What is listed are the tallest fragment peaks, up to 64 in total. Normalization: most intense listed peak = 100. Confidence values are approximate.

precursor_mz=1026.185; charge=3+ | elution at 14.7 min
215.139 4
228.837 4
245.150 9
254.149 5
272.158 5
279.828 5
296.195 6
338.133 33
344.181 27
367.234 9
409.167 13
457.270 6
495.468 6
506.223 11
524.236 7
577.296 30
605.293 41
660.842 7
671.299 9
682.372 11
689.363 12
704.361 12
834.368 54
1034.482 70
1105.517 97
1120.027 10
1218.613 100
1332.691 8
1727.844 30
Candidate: (-17.03)-QEPAPVVEEKPAIESGTIIASIYFDFDK [90%]
Formula: C142H214N30O46 | Matched intensity: 85% | Bond coverage: 11 of 27 | Neutral mass: 3075.533 Da | Order taken from the database: Q1-P3, E8-I18, S21-I22, D25-K28
Annotated peaks:
215.139 4 internal-TI
228.837 4 ?
245.150 9 ?
254.149 5 internal-GTI-H2O
272.158 5 internal-GTI
279.828 5 ?
296.195 6 internal-PVV
338.133 33 b(3)+
344.181 27 ?
367.234 9 internal-APVV
409.167 13 b(4)+
457.270 6 ?
495.468 6 ?
506.223 11 b(5)+
524.236 7 y(4)+
577.296 30 a(6)+
605.293 41 b(6)+
660.842 7 ?
671.299 9 y(5)+
682.372 11 internal-PVVEEK
689.363 12 ?
704.361 12 b(7)+
834.368 54 y(6)+
1034.482 70 y(8)+
1105.517 97 y(9)+
1120.027 10 ?
1218.613 100 y(10)+
1332.691 8 ?
1727.844 30 b(17)-H2O+

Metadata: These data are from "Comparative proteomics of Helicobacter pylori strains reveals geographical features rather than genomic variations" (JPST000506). The sample: organism: Helicobacter pylori. Protease used: trypsin.